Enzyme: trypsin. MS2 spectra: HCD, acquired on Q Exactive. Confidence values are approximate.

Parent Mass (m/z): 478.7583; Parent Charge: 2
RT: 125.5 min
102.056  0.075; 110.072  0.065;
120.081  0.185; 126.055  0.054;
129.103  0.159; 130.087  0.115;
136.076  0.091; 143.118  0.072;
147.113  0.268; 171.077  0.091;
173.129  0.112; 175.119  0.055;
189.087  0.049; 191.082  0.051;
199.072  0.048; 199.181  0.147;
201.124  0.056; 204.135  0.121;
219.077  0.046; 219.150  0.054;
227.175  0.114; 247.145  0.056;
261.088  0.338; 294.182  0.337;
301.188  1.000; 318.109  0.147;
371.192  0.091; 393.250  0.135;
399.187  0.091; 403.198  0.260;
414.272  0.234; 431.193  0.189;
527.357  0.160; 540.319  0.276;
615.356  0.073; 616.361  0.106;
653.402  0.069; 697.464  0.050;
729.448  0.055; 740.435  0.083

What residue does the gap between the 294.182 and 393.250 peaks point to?
The observed gap, 99.068, agrees with the residue mass of valine (V), 99.068.

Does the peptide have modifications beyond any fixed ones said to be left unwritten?
Nope.

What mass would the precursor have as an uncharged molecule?
With 1.00728 as the proton mass, (m/z − 1.00728) × 2 = 955.502 Da.

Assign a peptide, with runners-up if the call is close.
1) ESSLFVFK (prob. 99%)

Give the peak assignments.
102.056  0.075 a1; 110.072  0.065 unknown;
120.081  0.185 immonium F; 126.055  0.054 unknown;
129.103  0.159 y1-H2O; 130.087  0.115 y1-NH3;
136.076  0.091 unknown; 143.118  0.072 unknown;
147.113  0.268 y1; 171.077  0.091 unknown;
173.129  0.112 unknown; 175.119  0.055 unknown;
189.087  0.049 a2; 191.082  0.051 unknown;
199.072  0.048 b2-H2O; 199.181  0.147 unknown;
201.124  0.056 unknown; 204.135  0.121 unknown;
219.077  0.046 unknown; 219.150  0.054 unknown;
227.175  0.114 unknown; 247.145  0.056 unknown;
261.088  0.338 unknown; 294.182  0.337 y2;
301.188  1.000 unknown; 318.109  0.147 unknown;
371.192  0.091 unknown; 393.250  0.135 y3;
399.187  0.091 b4-H2O; 403.198  0.260 unknown;
414.272  0.234 unknown; 431.193  0.189 unknown;
527.357  0.160 unknown; 540.319  0.276 y4;
615.356  0.073 unknown; 616.361  0.106 unknown;
653.402  0.069 y5; 697.464  0.050 unknown;
729.448  0.055 unknown; 740.435  0.083 y6